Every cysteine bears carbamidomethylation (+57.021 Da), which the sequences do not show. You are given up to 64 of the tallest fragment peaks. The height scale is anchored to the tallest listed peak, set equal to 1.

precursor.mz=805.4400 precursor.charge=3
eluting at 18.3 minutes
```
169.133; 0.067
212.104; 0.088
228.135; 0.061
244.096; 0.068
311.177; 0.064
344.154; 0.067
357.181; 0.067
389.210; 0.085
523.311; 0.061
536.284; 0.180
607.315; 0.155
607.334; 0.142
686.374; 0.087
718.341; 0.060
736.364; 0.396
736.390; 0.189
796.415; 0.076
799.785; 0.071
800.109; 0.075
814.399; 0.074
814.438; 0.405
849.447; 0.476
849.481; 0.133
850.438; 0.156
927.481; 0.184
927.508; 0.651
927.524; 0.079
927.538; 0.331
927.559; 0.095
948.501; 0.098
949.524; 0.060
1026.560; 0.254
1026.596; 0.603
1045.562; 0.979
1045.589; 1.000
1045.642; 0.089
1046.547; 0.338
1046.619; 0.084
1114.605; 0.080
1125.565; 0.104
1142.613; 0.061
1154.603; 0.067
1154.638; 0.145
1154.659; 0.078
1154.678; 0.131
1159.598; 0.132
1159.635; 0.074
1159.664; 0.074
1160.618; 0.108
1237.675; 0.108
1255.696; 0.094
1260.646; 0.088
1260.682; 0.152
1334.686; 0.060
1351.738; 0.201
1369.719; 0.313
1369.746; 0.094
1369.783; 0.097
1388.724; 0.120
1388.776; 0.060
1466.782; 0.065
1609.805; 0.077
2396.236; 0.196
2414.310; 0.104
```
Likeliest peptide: KVTLEDQIVQTNPVLEAFGNAK (0.99)
Mods: none; Chemical formula: C107H176N28O35; Calculated monoisotopic mass: 2413.2853 Da; Bonds covered: 13 of 21; Residues whose order the peaks leave open: K1-D6, G19-K22
Fragment ions:
int. NP 212.104
int. VQ 228.135
int. QTN 344.154
y4 389.210
y5 536.284
y6 607.315
b6 686.374
y7-H2O 718.341
y7 736.364
b7-H2O 796.415
b7 814.438
y8 849.447
b8 927.508
y9 948.501
b9 1026.596
y10 1045.562
b10 1154.638
y11 1159.598
b11-H2O 1237.675
b11 1255.696
y12 1260.646
b12-H2O 1351.738
b12 1369.719
y13 1388.724
b13 1466.782

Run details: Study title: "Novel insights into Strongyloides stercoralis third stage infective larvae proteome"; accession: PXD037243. The sample material stems from Strongyloides stercoralis. 10,000 iL3 lysed in RapiGest/TEAB with sonication; reduced (TCEP), alkylated (iodoacetamide), trypsin-digested, C18 cleanup. Micro-LC (Halo C18) and nano-LC (PepMap C18) with TripleTOF 5600+ DDA; searched with ProteinPilot/Mascot against S. stercoralis UniProt. Recorded for this sample: material: infective third-stage larvae (iL3); time: 3 days agar plate culture; extract: RapiGest SF in TEAB lysate, tryptic digest. Proteins were subjected to digestion with trypsin. Spectra from TripleTOF 5600.